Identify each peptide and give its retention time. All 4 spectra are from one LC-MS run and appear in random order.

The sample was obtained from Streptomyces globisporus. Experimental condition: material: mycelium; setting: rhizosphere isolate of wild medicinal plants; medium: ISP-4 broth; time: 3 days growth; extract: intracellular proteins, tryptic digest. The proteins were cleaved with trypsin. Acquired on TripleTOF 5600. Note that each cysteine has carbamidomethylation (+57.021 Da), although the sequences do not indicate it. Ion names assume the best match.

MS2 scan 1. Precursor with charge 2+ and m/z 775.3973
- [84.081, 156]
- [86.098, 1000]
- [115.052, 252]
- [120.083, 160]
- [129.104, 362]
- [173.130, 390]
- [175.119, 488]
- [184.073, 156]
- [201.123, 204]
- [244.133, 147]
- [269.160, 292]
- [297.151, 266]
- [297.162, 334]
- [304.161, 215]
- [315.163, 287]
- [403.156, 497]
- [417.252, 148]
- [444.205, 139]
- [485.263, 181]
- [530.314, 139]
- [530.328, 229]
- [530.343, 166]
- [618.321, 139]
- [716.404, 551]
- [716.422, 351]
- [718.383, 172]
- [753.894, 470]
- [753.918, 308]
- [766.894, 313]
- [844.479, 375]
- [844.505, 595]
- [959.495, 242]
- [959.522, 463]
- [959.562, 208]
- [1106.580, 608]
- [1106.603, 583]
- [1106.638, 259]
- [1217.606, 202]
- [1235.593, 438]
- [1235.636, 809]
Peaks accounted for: y1 +R = 175.119 | y2 +E = 304.161 | y3 +I = 417.252 | y4 +L = 530.328 | y5 +W = 716.404 | y6 +K = 844.505 | y7 +D = 959.522 | y8 +F = 1106.603 | y9 +E = 1235.636 | y9++ = 618.321 | y11++ +SI = 718.383 | b1 +(+43.01)-A = 115.052 | b3 +SI = 315.163 | b4 +E = 444.205 | b2-H2O = 184.073 | b3-H2O = 297.151 | p-NH3++ = 766.894 | internal SI-CO = 173.130 | internal SI = 201.123 | K-NH3 immonium = 84.081 | L/I immonium = 86.098 | F immonium = 120.083
Leading candidate: (+43.01)-ASIEFDKWLIER
Confidence in the match: 90%
RT (min): 41.2

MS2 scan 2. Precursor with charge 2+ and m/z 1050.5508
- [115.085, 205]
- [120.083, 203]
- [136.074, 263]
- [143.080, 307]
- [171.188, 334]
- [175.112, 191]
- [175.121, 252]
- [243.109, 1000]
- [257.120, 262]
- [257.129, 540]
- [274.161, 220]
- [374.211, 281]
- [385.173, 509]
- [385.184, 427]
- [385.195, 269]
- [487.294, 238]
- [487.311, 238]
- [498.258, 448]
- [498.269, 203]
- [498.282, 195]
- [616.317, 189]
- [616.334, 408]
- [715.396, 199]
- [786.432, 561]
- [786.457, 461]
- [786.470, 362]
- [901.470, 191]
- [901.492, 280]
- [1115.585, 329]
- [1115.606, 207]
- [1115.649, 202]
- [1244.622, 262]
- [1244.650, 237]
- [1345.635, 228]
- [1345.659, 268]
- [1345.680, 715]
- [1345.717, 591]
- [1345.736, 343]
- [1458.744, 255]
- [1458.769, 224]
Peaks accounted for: y1 +R = 175.121 | y3 +AQ = 374.211 | y4 +L = 487.294 | y5 +E = 616.334 | y6 +V = 715.396 | y7 +A = 786.457 | y8 +D = 901.470 | y10 +TL = 1115.606 | y11 +E = 1244.650 | y12 +T = 1345.680 | y13 +L = 1458.769 | b1 +(+43.01)-V = 143.080 | b2 +N = 257.120 | b3 +Q = 385.184 | b4 +I = 498.269 | a1 = 115.085
Leading candidate: (+43.01)-VNQIGSLTETLDAVELAQR
Confidence in the match: 90%
RT (min): 48.1

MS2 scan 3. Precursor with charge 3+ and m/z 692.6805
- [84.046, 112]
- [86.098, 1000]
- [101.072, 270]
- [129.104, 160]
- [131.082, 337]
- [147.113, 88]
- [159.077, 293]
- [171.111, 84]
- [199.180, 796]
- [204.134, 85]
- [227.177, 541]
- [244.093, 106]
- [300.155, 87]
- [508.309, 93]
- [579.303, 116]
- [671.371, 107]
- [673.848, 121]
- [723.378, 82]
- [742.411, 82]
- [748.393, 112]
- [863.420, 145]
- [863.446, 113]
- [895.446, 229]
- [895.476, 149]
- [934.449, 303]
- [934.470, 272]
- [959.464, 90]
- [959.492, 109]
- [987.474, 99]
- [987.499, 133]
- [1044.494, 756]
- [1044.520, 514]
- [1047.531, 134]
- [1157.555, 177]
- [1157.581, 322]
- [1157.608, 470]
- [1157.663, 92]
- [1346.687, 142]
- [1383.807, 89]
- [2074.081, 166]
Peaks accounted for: y1 +K = 147.113 | y2 +G = 204.134 | y7 = 748.393 | y8 +D = 863.420 | y9 +A = 934.470 | y10 +I = 1047.531 | y13 +GEL = 1346.687 | y13++ = 673.848 | y14++ +V = 723.378 | y17++ +DTQ = 895.446 | y18++ +Q = 959.492 | b2 +SA = 159.077 | a2 = 131.082 | internal GEL = 300.155 | L/I immonium = 86.098
Leading candidate: SAQDTQVGELIADAMDKVGK
Confidence in the match: 99%
RT (min): 41.4

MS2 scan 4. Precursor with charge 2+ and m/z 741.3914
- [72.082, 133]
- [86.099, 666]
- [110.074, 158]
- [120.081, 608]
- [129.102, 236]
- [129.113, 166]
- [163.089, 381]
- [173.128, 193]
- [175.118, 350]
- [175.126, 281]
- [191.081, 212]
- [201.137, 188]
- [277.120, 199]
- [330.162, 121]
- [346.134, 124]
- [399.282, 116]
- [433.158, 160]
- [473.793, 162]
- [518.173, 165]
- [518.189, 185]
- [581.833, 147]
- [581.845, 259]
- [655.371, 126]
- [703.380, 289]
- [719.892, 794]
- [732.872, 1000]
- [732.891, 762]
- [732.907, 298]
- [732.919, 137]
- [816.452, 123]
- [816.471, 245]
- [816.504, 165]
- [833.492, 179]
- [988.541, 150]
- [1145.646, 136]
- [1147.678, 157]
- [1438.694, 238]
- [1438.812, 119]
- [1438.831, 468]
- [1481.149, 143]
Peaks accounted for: y1 +R = 175.118 | y6 = 833.492 | y7++ +L = 473.793 | y9++ +SE = 581.833 | b1 +(+43.01)-F = 191.081 | y5-NH3 = 703.380 | y6-NH3 = 816.471 | b4-H2O = 518.189 | a1 = 163.089 | p-NH3++ = 732.872 | internal SEL = 330.162 | F immonium = 120.081 | R immonium = 129.113
Leading candidate: (+43.01)-FESELLEFLRR
Confidence in the match: 90%
RT (min): 52.0